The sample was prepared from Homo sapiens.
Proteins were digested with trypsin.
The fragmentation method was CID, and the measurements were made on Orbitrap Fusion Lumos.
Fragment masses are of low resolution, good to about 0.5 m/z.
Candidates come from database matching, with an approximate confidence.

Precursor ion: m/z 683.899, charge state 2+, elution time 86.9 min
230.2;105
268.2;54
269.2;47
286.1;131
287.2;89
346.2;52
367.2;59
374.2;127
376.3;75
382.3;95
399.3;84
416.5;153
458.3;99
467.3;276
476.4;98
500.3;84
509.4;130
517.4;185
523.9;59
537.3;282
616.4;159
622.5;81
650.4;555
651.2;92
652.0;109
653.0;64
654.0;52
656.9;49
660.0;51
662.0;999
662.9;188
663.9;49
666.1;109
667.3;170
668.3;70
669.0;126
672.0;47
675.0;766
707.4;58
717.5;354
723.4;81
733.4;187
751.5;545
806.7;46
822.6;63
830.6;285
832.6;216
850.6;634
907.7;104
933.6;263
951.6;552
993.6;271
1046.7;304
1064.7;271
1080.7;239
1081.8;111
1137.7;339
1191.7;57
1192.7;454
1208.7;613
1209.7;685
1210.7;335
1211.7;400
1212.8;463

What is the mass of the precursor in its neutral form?
1365.783 Da, the result of (m/z minus 1.00728) times 2.

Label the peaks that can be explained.
ion	m/z
y4	517.4
y5	616.4
y6	717.5
y7	830.6
y8	993.6
y9	1080.7
b1	287.2
b2	374.2
b3	537.3
b4	650.4
b5	751.5
b6	850.6
b7	951.6
b8	1064.7
b9	1192.7
y2-NH3	286.1
y3-NH3	399.3
y4-NH3	500.3
b5-H2O	733.4
b6-H2O	832.6
b7-H2O	933.6
b8-H2O	1046.7
a2	346.2
a3	509.4
a4	622.5
a6	822.6
precursor-H2O²⁺	675.0
b4 M+1	651.2
y9 M+1	1081.8

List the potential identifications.
1) (tmt)-GSYLTVTLQR, probability 99%

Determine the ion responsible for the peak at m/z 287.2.
The identity of the m/z 287.2 peak is b1: the first residue (G), charge 1+.

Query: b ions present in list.
b1, b2, b3, b4, b5, b6, b7, b8 and b9.

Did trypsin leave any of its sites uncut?
No site was missed.

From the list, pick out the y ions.
y4, y5, y6, y7, y8 and y9.